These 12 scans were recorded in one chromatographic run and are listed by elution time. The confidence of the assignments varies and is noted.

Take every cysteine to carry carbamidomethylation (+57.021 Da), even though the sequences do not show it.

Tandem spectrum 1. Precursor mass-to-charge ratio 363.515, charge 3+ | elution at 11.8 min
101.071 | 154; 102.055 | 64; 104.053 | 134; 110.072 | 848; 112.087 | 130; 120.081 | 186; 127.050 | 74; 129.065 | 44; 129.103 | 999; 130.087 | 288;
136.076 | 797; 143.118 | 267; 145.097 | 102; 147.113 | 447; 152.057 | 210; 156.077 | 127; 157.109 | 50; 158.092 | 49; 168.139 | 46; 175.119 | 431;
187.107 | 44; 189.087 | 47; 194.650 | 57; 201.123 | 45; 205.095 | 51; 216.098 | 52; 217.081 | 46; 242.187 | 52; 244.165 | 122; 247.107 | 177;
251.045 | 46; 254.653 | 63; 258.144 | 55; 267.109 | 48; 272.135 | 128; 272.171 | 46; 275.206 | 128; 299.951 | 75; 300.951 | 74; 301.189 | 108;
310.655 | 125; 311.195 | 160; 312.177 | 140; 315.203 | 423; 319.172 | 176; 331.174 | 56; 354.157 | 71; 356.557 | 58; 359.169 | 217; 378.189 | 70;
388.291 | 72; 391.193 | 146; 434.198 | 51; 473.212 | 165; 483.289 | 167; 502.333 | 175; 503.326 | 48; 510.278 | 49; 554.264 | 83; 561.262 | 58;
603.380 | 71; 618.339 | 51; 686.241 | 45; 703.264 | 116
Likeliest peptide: unidentified
Neutral mass: 1087.523 Da

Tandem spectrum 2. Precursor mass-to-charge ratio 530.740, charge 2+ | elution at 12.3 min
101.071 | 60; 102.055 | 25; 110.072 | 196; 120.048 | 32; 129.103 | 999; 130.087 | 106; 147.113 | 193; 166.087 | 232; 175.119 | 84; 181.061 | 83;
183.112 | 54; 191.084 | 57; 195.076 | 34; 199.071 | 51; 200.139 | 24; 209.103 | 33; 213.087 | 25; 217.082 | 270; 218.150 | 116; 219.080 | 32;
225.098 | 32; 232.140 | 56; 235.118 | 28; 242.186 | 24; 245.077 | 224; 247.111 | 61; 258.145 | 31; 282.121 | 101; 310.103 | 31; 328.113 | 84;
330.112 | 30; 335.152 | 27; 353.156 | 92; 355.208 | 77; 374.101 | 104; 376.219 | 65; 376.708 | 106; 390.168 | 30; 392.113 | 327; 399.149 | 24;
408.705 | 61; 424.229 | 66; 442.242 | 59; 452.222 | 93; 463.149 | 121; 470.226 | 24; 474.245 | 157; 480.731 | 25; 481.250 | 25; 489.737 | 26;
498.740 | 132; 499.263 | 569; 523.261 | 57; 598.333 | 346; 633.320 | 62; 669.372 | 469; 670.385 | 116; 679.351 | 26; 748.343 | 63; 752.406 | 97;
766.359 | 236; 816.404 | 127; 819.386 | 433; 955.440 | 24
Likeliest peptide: no confident match
Neutral mass: 1059.465 Da

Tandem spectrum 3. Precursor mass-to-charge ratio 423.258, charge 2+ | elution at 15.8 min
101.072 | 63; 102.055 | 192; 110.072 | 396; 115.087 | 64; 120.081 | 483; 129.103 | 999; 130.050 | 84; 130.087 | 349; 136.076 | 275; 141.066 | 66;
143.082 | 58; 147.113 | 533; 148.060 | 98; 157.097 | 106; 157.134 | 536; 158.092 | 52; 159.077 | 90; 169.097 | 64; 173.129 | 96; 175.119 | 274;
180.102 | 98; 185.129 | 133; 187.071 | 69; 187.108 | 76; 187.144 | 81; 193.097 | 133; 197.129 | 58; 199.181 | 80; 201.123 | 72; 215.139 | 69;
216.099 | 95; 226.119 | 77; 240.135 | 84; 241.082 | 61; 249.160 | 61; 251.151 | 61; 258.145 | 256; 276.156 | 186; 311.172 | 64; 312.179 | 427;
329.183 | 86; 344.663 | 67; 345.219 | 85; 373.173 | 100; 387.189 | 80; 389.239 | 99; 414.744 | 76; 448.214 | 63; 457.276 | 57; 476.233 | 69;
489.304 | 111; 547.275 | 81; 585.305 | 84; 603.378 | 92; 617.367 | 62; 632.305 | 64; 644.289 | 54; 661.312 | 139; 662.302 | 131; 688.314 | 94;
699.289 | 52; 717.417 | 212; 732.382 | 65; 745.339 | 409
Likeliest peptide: no confident match
Neutral mass: 844.501 Da

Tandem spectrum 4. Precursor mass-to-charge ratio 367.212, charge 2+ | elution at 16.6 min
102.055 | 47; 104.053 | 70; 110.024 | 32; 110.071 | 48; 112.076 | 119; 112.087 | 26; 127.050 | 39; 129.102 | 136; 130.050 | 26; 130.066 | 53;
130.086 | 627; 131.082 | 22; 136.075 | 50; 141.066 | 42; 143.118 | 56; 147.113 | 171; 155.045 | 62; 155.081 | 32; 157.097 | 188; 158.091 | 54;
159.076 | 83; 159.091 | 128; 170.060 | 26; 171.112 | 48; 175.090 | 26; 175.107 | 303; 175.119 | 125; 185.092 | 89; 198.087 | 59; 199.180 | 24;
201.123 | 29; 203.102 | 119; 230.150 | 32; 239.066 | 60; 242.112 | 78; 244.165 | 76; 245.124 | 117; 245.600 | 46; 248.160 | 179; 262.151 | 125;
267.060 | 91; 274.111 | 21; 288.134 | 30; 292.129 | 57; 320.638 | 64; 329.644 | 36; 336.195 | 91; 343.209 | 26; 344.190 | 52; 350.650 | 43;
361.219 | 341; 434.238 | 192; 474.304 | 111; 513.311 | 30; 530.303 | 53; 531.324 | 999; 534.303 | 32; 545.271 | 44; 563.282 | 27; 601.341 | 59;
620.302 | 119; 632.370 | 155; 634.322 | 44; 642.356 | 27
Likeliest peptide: TTGIVSR 98%
Protein: Phosphomethylpyrimidine synthase (thiC, A0AAP7NAE9)
Neutral mass: 732.409 Da
Assigned peaks: 112.087 imm. R-NH3, 131.082 int TG-CO, 141.066 int TG-H2O, 143.118 int GI-CO, 158.091 y1-NH3, 159.076 int TG, 171.112 int GI, 175.107 a2, 175.119 y1, 185.092 b2-H2O, 203.102 b2, 242.112 b3-H2O, 245.124 y2-NH3, 262.151 y2, 343.209 y3-H2O, 344.190 y3-NH3, 361.219 y3, 474.304 y4, 513.311 y5-H2O, 531.324 y5, 632.370 y6

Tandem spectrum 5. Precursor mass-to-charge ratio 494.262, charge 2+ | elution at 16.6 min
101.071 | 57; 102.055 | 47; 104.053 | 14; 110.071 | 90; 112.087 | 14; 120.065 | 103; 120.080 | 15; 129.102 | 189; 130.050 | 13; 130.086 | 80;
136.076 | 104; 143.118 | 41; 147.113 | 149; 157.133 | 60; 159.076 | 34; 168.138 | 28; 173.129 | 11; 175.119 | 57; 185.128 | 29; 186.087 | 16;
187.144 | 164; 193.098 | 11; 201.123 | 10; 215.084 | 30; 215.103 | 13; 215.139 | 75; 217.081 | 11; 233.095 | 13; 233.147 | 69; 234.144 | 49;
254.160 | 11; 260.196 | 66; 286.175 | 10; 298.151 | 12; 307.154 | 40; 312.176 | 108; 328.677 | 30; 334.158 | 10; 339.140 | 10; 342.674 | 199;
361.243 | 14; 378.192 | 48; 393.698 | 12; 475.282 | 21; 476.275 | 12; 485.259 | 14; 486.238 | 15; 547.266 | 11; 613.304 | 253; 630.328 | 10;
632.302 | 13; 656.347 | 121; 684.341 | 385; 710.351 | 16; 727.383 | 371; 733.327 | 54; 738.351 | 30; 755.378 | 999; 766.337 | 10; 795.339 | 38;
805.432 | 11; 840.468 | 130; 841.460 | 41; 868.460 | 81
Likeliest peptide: none found
Neutral mass: 986.509 Da

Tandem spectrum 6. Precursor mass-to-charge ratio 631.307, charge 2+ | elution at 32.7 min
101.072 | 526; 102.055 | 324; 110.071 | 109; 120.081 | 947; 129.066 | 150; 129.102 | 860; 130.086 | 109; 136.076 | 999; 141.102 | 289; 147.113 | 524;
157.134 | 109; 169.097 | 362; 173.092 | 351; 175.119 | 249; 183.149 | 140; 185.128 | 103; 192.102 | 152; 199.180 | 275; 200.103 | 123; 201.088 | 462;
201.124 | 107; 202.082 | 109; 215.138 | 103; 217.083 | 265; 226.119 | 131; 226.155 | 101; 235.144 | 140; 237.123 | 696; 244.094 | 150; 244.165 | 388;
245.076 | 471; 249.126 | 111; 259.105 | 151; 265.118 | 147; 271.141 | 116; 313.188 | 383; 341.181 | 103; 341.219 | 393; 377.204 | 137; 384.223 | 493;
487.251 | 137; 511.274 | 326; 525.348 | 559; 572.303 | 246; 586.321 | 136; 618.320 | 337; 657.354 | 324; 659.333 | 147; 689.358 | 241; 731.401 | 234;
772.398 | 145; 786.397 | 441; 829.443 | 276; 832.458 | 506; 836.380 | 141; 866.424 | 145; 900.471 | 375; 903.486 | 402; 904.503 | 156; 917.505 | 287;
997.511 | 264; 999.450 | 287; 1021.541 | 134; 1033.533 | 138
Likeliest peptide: AEFQEAVENPK 99%
Protein: Putative proline/betaine transporter (PV946_15420, A0AAP3YGY6)
Neutral mass: 1260.599 Da
Assigned peaks: 101.072 imm. Q, 102.055 imm. E, 120.081 imm. F, 129.102 y1-H2O, 130.086 y1-NH3, 147.113 y1, 173.092 a2, 201.088 b2, 226.155 y2-H2O, 244.165 y2, 341.181 y3-NH3, 487.251 y4, 586.321 y5, 657.354 y6, 786.397 y7

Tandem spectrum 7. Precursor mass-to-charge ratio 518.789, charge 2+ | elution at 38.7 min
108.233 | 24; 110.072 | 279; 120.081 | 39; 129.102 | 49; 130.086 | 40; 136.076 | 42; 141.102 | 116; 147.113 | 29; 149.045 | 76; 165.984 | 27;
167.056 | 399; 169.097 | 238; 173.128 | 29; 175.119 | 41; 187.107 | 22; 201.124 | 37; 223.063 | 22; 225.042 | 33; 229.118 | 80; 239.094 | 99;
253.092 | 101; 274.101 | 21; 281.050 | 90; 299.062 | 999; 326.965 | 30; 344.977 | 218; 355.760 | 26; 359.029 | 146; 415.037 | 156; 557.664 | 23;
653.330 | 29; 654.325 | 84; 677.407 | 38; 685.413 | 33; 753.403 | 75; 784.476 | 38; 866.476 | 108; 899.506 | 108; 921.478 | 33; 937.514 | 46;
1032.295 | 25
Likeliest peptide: HDVIFHIR 70%
Neutral mass: 1035.563 Da
Assigned peaks: 110.072 imm. H, 120.081 imm. F, 175.119 y1, 253.092 b2, 685.413 y5, 784.476 y6, 899.506 y7

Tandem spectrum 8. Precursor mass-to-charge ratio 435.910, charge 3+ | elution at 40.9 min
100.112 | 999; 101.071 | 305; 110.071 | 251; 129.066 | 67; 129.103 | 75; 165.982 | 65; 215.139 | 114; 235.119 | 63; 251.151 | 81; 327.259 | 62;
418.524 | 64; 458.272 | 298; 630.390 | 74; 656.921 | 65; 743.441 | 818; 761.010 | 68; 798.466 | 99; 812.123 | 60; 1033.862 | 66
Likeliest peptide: no reliable match
Neutral mass: 1304.708 Da

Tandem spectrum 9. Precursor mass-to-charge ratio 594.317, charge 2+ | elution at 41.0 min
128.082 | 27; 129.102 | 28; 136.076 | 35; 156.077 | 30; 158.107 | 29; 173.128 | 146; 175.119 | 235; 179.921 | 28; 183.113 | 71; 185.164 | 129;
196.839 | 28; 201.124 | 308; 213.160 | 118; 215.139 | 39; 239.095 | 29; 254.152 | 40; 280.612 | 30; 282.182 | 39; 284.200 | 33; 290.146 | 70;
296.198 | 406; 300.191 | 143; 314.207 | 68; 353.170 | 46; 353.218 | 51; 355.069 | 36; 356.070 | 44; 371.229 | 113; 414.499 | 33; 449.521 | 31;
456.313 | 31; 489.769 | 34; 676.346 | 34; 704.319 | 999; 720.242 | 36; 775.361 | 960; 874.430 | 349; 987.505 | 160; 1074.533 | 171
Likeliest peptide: no confident match
Neutral mass: 1186.619 Da

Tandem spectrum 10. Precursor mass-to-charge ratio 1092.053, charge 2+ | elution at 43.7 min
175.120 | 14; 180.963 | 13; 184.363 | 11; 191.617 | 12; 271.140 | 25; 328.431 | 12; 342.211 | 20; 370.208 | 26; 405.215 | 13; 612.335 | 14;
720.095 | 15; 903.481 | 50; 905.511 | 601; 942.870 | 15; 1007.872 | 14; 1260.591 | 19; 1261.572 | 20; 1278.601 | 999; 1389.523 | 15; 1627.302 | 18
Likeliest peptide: not identified
Neutral mass: 2182.091 Da

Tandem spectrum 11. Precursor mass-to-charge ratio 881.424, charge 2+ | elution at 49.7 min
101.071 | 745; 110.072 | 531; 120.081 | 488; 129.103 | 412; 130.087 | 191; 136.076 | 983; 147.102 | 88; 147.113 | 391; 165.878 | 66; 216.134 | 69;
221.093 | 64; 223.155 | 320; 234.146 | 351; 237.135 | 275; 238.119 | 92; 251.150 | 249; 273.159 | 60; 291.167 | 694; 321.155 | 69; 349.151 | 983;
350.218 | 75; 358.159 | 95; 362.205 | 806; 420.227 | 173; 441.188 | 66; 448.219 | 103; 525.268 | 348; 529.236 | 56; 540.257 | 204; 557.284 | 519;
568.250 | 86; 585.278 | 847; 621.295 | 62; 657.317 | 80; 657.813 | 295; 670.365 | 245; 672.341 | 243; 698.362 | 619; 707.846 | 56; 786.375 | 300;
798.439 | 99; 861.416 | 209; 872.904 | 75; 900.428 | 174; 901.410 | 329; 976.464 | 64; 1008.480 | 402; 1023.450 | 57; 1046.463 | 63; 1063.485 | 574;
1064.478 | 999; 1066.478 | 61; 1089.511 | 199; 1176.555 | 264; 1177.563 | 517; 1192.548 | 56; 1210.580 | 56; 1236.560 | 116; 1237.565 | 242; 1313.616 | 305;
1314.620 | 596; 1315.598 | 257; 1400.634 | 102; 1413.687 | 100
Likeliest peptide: no reliable match
Neutral mass: 1760.833 Da
Part of the spectrum fits: YGQVHIYNNFYAGSK/2 at m/z 880.92, with 147.113 y1, 221.093 b2, 234.146 y2, 291.167 y3, 349.151 b3, 362.205 y4, 448.219 b4, 525.268 y5, 585.278 b5, 698.362 b6, 786.375 y7, 1063.485 y9, 1089.511 b9

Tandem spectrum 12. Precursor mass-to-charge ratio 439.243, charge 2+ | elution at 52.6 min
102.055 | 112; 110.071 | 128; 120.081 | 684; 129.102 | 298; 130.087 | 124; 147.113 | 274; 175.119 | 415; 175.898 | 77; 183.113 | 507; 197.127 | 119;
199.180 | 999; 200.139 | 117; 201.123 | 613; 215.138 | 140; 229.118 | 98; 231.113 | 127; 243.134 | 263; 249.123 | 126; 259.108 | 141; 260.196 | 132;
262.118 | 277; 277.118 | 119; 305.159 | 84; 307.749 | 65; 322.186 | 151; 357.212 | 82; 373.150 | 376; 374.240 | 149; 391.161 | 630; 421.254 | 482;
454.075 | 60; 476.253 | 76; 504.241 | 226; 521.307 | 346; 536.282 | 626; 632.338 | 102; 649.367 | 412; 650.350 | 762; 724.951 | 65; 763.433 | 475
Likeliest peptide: EVIDVFR 90%
Protein: Acyl--CoA ligase (PV946_04275, A0AAP4DH55)
Neutral mass: 876.471 Da
Assigned peaks: 102.055 a1, 120.081 imm. F, 175.119 y1, 201.123 a2, 229.118 b2, 305.159 y2-NH3, 322.186 y2, 421.254 y3, 536.282 y4, 632.338 y5-NH3, 649.367 y5

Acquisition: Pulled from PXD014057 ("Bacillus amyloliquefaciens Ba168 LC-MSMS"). Origin (species): Bacillus amyloliquefaciens. Sample conditions: strain: Ba168 (CGMCC 6462); material: culture supernatant proteins; medium: inorganic nitrogen medium (glucose, ammonium sulfate); time: 72 h; extract: ammonium sulfate precipitate, tryptic digest. Protease used: trypsin. Instrument of acquisition: Q Exactive.